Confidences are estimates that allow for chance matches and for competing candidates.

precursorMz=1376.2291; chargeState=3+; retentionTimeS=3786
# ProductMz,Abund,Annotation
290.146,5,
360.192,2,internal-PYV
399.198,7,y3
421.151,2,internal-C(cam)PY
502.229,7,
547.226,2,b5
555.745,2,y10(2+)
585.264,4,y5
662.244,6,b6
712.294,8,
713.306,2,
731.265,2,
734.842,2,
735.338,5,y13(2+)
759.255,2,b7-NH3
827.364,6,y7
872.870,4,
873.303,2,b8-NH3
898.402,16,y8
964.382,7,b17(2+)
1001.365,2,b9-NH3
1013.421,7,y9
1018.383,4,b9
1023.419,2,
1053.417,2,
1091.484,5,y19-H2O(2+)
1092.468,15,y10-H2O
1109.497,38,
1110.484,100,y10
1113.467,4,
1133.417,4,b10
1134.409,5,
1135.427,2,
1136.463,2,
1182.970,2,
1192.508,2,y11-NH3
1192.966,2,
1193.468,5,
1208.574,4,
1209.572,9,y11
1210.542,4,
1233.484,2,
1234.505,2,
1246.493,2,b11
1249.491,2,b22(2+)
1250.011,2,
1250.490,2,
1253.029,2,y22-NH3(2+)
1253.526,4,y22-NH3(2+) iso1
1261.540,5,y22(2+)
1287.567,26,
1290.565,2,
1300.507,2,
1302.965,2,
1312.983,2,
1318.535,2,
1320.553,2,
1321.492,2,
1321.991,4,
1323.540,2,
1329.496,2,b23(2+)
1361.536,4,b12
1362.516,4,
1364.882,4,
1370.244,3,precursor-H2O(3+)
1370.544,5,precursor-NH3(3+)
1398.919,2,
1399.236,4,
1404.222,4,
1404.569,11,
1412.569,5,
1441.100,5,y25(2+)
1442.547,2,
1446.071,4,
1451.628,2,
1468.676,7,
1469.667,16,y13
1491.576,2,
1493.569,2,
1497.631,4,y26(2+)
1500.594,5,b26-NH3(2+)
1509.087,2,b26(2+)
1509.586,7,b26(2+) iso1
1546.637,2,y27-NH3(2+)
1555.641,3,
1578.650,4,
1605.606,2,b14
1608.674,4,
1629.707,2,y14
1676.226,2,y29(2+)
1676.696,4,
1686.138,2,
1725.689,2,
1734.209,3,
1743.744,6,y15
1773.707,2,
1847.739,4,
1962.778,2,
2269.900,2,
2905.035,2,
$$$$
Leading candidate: IGDTC(cam)DNNQDIDEDGHQNNLDNC(cam)PYVPN(deam)ANQADHDK, 98%
Mods: carbamidomethylation on C5, carbamidomethylation on C23 and deamidation on N28
Share of listed intensity explained: 55%
Bonds covered: 19 of 35
Protein match: Thrombospondin-1 (THBS1, P07996)

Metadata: Sample source (organism): Homo sapiens. Experimental condition: material: peripheral blood mononuclear cell nuclear extract; treatment: none (nuclear proteome); extract: nuclear extract, FASP digest; method: label-free, SAX fractionation; fraction: SAX pH 3. For digestion, trypsin was used. Precursors were fragmented using HCD.